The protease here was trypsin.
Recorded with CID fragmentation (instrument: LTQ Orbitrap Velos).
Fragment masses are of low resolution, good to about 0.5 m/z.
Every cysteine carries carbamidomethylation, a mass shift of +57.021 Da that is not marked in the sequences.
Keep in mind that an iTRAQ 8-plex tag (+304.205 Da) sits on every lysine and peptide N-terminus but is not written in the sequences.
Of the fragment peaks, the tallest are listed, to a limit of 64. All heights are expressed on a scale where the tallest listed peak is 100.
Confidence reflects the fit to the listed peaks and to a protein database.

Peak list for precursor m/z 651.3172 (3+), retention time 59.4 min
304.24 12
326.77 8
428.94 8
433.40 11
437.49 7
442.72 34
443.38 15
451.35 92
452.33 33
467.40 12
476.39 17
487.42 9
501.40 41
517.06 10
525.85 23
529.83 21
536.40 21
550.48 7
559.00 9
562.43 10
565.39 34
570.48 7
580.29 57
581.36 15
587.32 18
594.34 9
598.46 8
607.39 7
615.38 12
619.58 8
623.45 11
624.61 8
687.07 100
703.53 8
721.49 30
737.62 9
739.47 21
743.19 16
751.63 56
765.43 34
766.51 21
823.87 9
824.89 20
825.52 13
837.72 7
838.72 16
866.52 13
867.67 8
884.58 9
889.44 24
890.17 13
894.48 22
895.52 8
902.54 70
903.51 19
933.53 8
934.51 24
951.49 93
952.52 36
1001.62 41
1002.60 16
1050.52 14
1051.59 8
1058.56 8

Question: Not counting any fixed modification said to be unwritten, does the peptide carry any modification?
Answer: Reportable modification: yes; oxidation on M1.

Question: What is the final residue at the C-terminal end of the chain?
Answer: Arginine (R)

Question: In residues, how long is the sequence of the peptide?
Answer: Peptide length = 14 residues.

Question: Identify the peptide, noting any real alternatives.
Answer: M[+15.9949]ISSYVGENAEFER
How sure: confident, 99%

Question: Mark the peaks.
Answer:
- 304.24: y2
- 451.35: y3
- 580.29: y4
- 765.43: y6
- 894.48: y7
- 951.49: y8
- 476.39: y8++
- 1050.52: y9
- 525.85: y9++
- 607.39: y10++
- 565.39: b2
- 739.47: b4
- 902.54: b5
- 1001.62: b6
- 1058.56: b7
- 529.83: b7++
- 594.34: b8++
- 687.07: b10++
- 751.63: b11++
- 824.89: b12++
- 889.44: b13++
- 934.51: y8-NH3
- 721.49: b4-H2O
- 581.36: y4 M+1
- 766.51: y6 M+1
- 895.52: y7 M+1
- 903.51: b5 M+1
- 952.52: y8 M+1
- 1002.60: b6 M+1
- 1051.59: y9 M+1